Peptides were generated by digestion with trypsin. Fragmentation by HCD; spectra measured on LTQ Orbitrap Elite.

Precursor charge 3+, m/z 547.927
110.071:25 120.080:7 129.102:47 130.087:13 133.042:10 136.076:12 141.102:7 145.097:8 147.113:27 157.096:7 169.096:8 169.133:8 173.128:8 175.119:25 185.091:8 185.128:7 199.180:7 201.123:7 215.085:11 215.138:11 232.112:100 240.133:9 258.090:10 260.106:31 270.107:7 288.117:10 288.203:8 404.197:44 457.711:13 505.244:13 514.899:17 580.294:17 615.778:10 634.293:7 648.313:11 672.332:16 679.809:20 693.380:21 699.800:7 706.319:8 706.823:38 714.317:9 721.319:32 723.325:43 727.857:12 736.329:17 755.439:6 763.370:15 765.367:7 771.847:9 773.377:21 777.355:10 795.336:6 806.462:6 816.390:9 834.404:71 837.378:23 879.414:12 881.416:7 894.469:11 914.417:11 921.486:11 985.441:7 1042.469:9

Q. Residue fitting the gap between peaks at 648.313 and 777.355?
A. Gap: 129.042 | Match: glutamate (E) | Residue mass: 129.043

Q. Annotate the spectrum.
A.
* 723.325 = y(14)^2
* 110.071 = imm. H
* 175.119 = y(1)
* 679.809 = y(13)^2
* 514.899 = y(15)^3
* 457.711 = y(7)^2
* 648.313 = y(5)
* 914.417 = y(7)
* 133.042 = imm. C(cam)
* 615.778 = y(11)^2
* 777.355 = y(6)
* 714.317 = y(14)-H2O^2
* 1042.469 = y(9)
* 771.847 = y(15)^2
* 169.133 = a(2)
* 288.203 = y(2)
* 985.441 = y(8)

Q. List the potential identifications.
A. VPSGASTGAHEAC(+57.02)ELR (prob. 99%)